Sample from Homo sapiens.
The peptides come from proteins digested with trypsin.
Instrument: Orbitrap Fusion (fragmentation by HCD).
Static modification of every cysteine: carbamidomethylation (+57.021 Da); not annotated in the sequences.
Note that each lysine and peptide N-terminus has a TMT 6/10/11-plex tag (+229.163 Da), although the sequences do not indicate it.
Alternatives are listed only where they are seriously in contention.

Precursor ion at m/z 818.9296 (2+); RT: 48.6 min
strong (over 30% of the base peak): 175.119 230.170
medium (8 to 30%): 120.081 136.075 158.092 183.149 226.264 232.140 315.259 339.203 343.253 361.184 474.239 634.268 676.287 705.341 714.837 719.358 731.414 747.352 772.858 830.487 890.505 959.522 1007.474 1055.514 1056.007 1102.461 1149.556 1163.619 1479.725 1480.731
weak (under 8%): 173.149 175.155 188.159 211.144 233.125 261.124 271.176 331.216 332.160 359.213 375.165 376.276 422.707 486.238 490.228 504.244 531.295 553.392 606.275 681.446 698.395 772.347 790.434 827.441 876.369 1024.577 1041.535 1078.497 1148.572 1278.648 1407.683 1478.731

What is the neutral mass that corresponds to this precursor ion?
1635.845 Da. Working: subtract the proton mass 1.00728 from the m/z, then multiply by 2.

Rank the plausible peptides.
{"EDCLPYAATVLR": "99%"}

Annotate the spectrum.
{"y1": 175.119, "y8": 890.505, "y10": 1163.619, "y11": 1278.648, "b1": 359.213, "b2": 474.239, "b3": 634.268, "b4": 747.352, "b6": 1007.474, "b7": 1078.497, "y1-NH3": 158.092, "y2-NH3": 271.176, "a1": 331.216, "a3": 606.275, "a4": 719.358, "internal PYA": 332.160, "internal PYAAT": 504.244, "immonium Y": 136.075, "intact tag": 230.170}

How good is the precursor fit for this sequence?
The theoretical m/z is 818.9319, which gives an error of -2.9 ppm.

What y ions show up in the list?
y1, y8, y10 and y11.

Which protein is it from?
Tubulin-specific chaperone D (TBCD, Q9BTW9), residues 267 to 278.